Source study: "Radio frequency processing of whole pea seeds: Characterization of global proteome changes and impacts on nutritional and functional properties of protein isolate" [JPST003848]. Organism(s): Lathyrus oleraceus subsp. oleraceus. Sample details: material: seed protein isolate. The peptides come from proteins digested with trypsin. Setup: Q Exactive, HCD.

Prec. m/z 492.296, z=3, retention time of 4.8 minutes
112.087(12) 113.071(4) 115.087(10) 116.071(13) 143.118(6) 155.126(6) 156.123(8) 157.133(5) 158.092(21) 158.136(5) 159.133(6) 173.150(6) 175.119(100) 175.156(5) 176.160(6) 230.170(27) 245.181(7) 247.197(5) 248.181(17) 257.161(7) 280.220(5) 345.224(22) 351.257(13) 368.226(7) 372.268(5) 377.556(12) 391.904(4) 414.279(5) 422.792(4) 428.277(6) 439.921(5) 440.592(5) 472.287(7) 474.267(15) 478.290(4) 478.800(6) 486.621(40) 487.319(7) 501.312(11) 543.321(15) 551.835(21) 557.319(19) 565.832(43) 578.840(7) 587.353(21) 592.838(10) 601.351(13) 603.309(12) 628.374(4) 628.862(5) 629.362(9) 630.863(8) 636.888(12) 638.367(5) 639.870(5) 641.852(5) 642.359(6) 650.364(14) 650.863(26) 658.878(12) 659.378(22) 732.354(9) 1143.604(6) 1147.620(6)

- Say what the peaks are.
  [(175.119, "y1"), (345.224, "y3"), (474.267, "y4"), (603.309, "y5"), (732.354, "y6"), (372.268, "b2++"), (501.312, "b4++"), (565.832, "b5++"), (601.351, "b6++"), (158.092, "y1-NH3"), (257.161, "y2-NH3"), (428.277, "b3-NH3++"), (557.319, "b5-NH3++"), (592.838, "b6-NH3++"), (486.621, "prec-NH3+++"), (112.087, "immonium R-NH3"), (230.170, "cleaved tag")]

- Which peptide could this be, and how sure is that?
  [+229.1629]-K[+229.1629]REEEAVR 99%

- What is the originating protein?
  Cupin type-1 domain-containing protein (KIW84_024656, A0A9D5BCZ9, Pisum sativum), residues 556 to 563.

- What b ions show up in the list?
  b2, b4, b5 and b6.